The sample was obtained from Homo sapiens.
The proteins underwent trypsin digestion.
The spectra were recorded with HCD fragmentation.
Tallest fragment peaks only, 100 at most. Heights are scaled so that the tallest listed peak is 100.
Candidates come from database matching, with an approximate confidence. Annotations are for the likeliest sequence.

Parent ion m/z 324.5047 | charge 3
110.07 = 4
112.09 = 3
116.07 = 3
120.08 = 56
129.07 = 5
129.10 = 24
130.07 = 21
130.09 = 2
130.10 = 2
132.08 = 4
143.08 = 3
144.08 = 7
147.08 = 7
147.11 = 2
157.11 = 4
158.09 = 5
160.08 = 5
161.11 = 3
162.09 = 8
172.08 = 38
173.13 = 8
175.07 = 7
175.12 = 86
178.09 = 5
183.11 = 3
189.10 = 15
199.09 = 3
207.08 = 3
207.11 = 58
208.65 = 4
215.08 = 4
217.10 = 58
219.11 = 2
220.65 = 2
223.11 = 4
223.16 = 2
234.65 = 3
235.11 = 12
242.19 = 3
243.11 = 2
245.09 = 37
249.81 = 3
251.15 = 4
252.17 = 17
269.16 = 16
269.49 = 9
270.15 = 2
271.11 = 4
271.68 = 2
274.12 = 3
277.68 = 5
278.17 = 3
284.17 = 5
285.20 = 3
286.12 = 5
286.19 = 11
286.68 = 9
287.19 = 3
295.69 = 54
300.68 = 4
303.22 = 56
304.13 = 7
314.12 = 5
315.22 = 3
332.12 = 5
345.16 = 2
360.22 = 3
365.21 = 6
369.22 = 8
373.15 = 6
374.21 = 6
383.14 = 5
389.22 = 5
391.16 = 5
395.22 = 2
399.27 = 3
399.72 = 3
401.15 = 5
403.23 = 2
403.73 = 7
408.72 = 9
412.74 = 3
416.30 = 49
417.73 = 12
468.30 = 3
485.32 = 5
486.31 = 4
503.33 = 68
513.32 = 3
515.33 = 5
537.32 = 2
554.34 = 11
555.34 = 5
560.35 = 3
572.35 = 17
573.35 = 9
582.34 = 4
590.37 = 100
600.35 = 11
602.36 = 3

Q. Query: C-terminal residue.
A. Arginine, R.

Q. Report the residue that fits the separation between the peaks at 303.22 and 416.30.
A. Observed 113.08, residue mass 113.08, matched to leucine or isoleucine (L/I).

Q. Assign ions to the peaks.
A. 590.37 = y5; 175.12 = y1; 503.33 = y4; 207.11 = internal SF-CO; 217.10 = internal SF-H2O; 120.08 = imm F; 303.22 = y2; 295.69 = y5²⁺; 416.30 = y3; 572.35 = y5-H2O; 252.17 = y4²⁺; 235.11 = internal SF; 286.19 = y2-NH3; 286.68 = y5-H2O²⁺; 369.22 = y6²⁺; 147.08 = internal SS-CO; 175.07 = internal SS; 403.73 = y7-H2O²⁺; 485.32 = y4-H2O; 158.09 = y1-NH3; 208.65 = y3²⁺; 157.11 = y1-H2O; 412.74 = y7²⁺; 360.22 = y6-H2O²⁺; 242.19 = internal LK; 285.20 = y2-H2O; 207.08 = a2; 112.09 = imm R-NH3; 399.27 = y3-NH3

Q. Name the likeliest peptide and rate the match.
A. M[+15.9949]SFSSLKR
Reliability: very high
Runners-up: none found

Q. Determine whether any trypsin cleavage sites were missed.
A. Missed cleavages: 1; C-terminal to K7.

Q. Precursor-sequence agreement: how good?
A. The calculated value is m/z 324.5041, and the resulting error is +1.7 ppm.